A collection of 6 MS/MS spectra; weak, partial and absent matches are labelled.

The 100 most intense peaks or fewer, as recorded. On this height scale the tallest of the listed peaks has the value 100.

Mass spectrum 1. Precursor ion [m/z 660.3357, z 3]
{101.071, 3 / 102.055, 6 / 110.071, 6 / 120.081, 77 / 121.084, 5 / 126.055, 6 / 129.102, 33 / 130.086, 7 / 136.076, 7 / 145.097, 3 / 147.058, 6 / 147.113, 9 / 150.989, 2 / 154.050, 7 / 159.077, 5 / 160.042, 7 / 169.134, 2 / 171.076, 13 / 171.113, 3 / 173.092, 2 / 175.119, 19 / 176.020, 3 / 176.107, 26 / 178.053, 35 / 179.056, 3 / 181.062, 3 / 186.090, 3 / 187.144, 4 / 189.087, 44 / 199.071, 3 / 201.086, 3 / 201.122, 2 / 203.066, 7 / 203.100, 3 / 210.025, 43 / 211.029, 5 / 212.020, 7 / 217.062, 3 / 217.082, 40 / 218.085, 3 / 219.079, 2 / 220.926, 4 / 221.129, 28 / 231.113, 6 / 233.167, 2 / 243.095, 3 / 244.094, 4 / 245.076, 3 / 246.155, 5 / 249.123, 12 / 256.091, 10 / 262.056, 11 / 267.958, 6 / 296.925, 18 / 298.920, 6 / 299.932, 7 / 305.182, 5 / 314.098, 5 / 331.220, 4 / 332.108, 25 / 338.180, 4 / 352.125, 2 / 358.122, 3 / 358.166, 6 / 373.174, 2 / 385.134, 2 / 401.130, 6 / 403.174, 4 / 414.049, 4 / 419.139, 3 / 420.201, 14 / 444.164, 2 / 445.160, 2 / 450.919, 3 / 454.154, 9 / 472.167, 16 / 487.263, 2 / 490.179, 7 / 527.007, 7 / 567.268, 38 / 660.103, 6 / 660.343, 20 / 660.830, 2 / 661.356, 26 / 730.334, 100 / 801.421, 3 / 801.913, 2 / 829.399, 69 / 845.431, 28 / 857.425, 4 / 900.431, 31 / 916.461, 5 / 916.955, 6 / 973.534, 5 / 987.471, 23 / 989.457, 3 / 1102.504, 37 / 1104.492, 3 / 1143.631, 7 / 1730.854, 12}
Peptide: FTENC(+71.04)GIGIKPVSQEGTK 0.35
Annotated peaks:
101.071: Q immonium
102.055: E immonium
120.081: F immonium
121.084: F immonium M+1
129.102: y(1)-H2O
130.086: y(1)-NH3
147.113: y(1)
221.129: a(2)
231.113: b(2)-H2O
249.123: b(2)
305.182: y(3)
487.263: y(9)(2+)
801.421: y(15)(2+)
829.399: b(15)-NH3(2+)
845.431: y(8)
857.425: b(16)-H2O(2+)
916.461: y(17)(2+)
916.955: b(17)(2+)
973.534: y(9)
1143.631: y(11)
1730.854: y(16)

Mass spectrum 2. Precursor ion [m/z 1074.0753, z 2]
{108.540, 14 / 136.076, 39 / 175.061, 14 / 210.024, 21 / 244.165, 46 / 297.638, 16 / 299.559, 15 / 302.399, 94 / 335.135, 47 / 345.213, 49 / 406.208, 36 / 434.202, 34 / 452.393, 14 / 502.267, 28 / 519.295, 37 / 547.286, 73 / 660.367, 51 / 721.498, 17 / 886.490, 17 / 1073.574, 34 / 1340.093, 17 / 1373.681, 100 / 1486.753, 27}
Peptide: GGGYVLLLGSEVDNAGSIVTPK as its M+1 isotope 0.90
Bond coverage: 8 of 21
Annotated peaks:
136.076: Y immonium
244.165: y(2)
335.135: b(4)
345.213: y(3)
406.208: a(5)
434.202: b(5)
519.295: a(6)
547.286: b(6)
660.367: b(7)
886.490: y(9)
1073.574: parent(2+)
1373.681: y(14)
1486.753: y(15)

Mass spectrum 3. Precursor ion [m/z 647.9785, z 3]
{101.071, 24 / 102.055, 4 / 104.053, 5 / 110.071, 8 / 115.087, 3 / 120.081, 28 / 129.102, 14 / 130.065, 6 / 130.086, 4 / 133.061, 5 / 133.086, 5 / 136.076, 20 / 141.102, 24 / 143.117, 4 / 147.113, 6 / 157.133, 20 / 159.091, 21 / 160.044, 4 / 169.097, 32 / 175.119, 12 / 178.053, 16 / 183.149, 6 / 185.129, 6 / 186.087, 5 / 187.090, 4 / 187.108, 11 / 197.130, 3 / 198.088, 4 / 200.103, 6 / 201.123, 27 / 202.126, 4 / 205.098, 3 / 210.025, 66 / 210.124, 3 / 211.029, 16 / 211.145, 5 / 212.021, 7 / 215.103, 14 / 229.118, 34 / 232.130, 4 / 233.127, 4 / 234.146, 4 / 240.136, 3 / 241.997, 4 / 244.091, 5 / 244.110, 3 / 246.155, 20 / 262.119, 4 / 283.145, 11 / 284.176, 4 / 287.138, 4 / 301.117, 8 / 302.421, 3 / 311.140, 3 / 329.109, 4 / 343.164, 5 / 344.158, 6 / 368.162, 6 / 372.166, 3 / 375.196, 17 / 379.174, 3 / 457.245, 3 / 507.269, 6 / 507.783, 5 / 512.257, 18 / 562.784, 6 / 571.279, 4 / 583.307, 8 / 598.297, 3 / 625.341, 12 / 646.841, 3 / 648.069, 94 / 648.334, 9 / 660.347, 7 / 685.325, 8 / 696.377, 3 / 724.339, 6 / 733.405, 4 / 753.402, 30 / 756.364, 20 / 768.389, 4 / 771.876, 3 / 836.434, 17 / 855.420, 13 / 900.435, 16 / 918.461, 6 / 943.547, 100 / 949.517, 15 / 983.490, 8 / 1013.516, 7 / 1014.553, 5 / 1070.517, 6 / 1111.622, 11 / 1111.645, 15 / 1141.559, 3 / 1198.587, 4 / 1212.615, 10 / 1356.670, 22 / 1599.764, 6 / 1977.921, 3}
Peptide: VEFYGFGASGAVASDAQHK as its M+1 isotope 0.99
Bond coverage: 11 of 18
Annotated peaks:
101.071: Q immonium
102.055: E immonium
110.071: H immonium
120.081: F immonium
129.102: y(1)-H2O
130.086: y(1)-NH3
136.076: Y immonium
147.113: y(1)
201.123: a(2)
202.126: a(2) M+1
229.118: b(2)
284.176: y(2)
343.164: y(6)(2+)
571.279: y(12)(2+)
598.297: y(5)
685.325: y(6)
756.364: y(7)
855.420: y(8)
983.490: y(10)
1070.517: y(11)
1141.559: y(12)
1198.587: y(13)

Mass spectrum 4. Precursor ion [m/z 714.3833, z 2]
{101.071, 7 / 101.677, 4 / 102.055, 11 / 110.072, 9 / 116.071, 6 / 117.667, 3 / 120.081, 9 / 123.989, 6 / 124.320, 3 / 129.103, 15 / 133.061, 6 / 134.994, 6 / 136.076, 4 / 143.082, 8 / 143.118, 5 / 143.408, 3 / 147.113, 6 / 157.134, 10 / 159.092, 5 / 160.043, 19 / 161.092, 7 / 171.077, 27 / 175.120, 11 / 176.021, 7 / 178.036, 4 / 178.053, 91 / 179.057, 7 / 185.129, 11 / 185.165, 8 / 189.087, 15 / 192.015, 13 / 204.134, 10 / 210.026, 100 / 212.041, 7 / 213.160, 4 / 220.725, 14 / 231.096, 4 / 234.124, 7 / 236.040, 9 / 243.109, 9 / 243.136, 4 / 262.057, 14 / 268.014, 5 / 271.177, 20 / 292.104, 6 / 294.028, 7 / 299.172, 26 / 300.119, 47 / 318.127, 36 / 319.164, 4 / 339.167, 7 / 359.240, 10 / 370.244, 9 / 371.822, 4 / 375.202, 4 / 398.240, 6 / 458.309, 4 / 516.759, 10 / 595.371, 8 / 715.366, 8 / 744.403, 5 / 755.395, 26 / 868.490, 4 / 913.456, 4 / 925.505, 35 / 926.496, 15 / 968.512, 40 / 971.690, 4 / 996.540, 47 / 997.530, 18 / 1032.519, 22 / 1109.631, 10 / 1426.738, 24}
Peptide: STEIAGIC(+57.02)HVLAR as its M+1 isotope 0.90
Bond coverage: 10 of 12
Annotated peaks:
102.055: E immonium
110.072: H immonium
161.092: a(2)
171.077: b(2)-H2O
175.120: y(1)
189.087: b(2)
300.119: b(3)-H2O
318.127: b(3)
359.240: y(3)
458.309: y(4)
595.371: y(5)
755.395: y(6)
868.490: y(7)
925.505: y(8)
996.540: y(9)
1109.631: y(10)

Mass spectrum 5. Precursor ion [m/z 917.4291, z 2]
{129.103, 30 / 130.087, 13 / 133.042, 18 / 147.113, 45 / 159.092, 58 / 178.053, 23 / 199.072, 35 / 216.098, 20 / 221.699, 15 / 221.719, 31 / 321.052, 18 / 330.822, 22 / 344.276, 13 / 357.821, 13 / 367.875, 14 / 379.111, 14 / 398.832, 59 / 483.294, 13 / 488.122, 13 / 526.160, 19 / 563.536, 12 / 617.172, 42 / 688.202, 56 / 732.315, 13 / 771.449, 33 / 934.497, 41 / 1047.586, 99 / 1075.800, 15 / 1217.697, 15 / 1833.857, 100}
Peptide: C(+39.99)PSC(+57.02)EAVLYRPELEK 0.70
Annotated peaks:
129.103: y(1)-H2O
130.087: y(1)-NH3
133.042: C(cam) immonium
147.113: y(1)
488.122: b(4)
617.172: b(5)
688.202: b(6)
771.449: y(6)
934.497: y(7)
1047.586: y(8)
1217.697: y(10)
1833.857: parent

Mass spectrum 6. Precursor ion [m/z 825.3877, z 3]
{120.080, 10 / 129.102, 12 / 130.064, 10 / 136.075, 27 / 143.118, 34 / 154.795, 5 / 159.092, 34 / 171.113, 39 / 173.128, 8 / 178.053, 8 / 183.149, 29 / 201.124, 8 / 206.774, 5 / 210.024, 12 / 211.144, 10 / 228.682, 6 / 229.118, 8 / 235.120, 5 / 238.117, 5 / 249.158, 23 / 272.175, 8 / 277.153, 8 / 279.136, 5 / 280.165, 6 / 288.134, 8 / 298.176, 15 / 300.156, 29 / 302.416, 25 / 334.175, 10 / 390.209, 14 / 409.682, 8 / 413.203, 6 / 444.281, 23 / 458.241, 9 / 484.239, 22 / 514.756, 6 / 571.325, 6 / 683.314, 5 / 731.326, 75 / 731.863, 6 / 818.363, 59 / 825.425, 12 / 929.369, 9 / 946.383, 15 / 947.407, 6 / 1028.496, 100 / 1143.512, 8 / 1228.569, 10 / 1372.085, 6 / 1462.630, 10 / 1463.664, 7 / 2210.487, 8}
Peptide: YLGYYDGNPATLDPLSPEDSAGR as its M+3 isotope 0.90
Bond coverage: 8 of 22
Annotated peaks:
136.075: Y immonium
143.118: internal-LG-CO
171.113: internal-LG
173.128: internal-LS-CO
183.149: internal-PL-CO
201.124: internal-LS
211.144: internal-PL
229.118: internal-LD
249.158: a(2)
277.153: b(2)
280.165: internal-PLS-H2O
298.176: internal-PLS
334.175: b(3)
390.209: y(4)
409.682: y(8)(2+)
413.203: internal-DPLS
514.756: y(10)(2+)
731.326: y(7)
818.363: y(8)
929.369: b(8)-NH3
946.383: b(8)
1028.496: y(10)
1143.512: y(11)

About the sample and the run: The enzyme used for digestion was trypsin. The mass spectrometer used for acquisition was Orbitrap Fusion. Charge deconvolution was applied to those fragments whose charge was readable.